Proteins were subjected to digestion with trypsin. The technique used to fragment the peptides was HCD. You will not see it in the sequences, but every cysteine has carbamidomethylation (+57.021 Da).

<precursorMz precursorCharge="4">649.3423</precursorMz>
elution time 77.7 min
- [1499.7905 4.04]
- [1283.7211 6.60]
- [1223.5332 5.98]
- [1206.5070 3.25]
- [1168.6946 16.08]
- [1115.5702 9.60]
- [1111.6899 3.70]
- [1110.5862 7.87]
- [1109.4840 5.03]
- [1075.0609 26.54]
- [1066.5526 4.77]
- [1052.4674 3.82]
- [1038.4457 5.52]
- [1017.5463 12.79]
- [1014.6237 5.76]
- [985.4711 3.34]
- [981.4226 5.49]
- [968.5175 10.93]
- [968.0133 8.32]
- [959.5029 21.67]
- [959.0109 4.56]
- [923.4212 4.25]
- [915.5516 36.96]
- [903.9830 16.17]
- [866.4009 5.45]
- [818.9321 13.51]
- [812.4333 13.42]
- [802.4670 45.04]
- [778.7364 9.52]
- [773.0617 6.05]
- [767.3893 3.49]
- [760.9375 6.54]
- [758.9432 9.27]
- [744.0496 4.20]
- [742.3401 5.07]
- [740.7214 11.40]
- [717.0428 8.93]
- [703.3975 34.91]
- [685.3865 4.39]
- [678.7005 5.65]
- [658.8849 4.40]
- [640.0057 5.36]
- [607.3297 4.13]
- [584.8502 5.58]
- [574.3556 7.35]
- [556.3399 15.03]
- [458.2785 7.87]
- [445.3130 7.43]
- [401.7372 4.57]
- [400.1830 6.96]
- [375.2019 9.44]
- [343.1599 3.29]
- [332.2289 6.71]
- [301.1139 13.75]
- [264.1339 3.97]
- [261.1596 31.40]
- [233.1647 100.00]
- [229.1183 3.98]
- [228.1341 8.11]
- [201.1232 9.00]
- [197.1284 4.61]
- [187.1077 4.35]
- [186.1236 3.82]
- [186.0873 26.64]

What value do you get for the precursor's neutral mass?
The value is 2593.340 Da, the product of (m/z − 1.00728) and 4.

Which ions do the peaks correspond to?
m/z 332.2289: y(3)+
m/z 445.3130: y(4)+
m/z 574.3556: y(5)+
m/z 703.3975: y(6)+
m/z 802.4670: y(7)+
m/z 401.7372: y(7)++
m/z 915.5516: y(8)+
m/z 458.2785: y(8)++
m/z 1014.6237: y(9)+
m/z 556.3399: y(10)++
m/z 1168.6946: y(11)+
m/z 584.8502: y(11)++
m/z 1283.7211: y(12)+
m/z 1499.7905: y(14)+
m/z 818.9321: y(15)++
m/z 903.9830: y(17)++
m/z 968.0133: y(18)++
m/z 1017.5463: y(19)++
m/z 678.7005: y(19)+++
m/z 1075.0609: y(20)++
m/z 717.0428: y(20)+++
m/z 1110.5862: y(21)++
m/z 740.7214: y(21)+++
m/z 778.7364: y(22)+++
m/z 261.1596: b(2)+
m/z 375.2019: b(3)+
m/z 742.3401: b(14)++
m/z 685.3865: y(6)-H2O+
m/z 959.0109: y(18)-H2O++
m/z 959.5029: y(18)-NH3++
m/z 1066.5526: y(20)-NH3++
m/z 233.1647: a(2)+
m/z 186.0873: internal NA
m/z 186.1236: internal GK
m/z 197.1284: internal PV
m/z 201.1232: internal VE-CO
m/z 228.1341: internal LN
m/z 229.1183: internal VE
m/z 301.1139: internal NAD
m/z 343.1599: internal DVQ
m/z 400.1830: internal NADV
m/z 968.5175: y(18)++ isotope

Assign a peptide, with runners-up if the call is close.
FLNADVQGIHSEN(+0.98)GPVLVEELGKK, confident

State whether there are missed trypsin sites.
Cleavage did not occur after K23; the total is 1.

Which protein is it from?
OTU domain-containing protein 4 (OTUD4, Q01804), residues 300 to 323.

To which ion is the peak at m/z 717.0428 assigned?
The peak at m/z 717.0428 is the ion y(20)+++, which here means the last 20 residues (DVQGIHSENGPVLVEELGKK), charge 3+.